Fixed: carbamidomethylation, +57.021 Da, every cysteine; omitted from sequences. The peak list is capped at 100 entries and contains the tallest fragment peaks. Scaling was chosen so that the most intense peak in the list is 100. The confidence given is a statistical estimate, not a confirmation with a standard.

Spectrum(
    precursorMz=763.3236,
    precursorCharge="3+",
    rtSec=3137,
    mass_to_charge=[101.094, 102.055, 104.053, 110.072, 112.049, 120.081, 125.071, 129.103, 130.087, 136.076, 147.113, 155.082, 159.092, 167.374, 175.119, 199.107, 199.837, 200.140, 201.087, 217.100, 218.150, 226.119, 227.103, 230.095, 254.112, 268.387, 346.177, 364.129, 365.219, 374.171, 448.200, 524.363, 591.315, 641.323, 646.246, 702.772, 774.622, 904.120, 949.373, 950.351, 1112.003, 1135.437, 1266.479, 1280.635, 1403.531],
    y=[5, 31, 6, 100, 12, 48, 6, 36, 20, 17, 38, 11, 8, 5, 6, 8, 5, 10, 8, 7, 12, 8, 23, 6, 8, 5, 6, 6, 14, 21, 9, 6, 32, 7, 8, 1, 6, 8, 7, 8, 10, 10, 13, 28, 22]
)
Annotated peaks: 147.113 [y1]; 218.150 [y2]; 365.219 [y3]; 591.315 [y5]; 254.112 [b3]; 949.373 [b9]; 1135.437 [b10]; 1266.479 [b11]; 1403.531 [b12]; 129.103 [y1-H2O]; 130.087 [y1-NH3]; 200.140 [y2-H2O]; 155.082 [a2]; 226.119 [a3]; 199.107 [int. PE-CO]; 201.087 [int. AE]; 227.103 [int. PE]; 374.171 [int. PEF]; 102.055 [immonium E]; 104.053 [immonium M]; 110.072 [immonium H]; 120.081 [immonium F]; 136.076 [immonium Y]; 159.092 [immonium W]
Putative peptide: [Gln->pyro-Glu]-QAAEGENHEWMHMYPEFAK
Match confidence: 0.99
Modified residues: cyclisation to pyroglutamate on the N-terminus
Molecular formula: C102H138N26O31S2
Calculated mass: 2286.9463 Da
Error: +1.2 ppm
Cleavages seen: 9 of 18
Measured neutral mass: 2286.949 Da
Order not shown by the fragments: Q1-A3, E4-E9, M13-Y14, P15-E16

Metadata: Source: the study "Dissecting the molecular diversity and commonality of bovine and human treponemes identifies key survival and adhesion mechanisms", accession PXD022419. Conditions of this sample: organism: Treponema pedis; material: cell pellet. The proteins had been digested by trypsin. Instrument used: Q Exactive.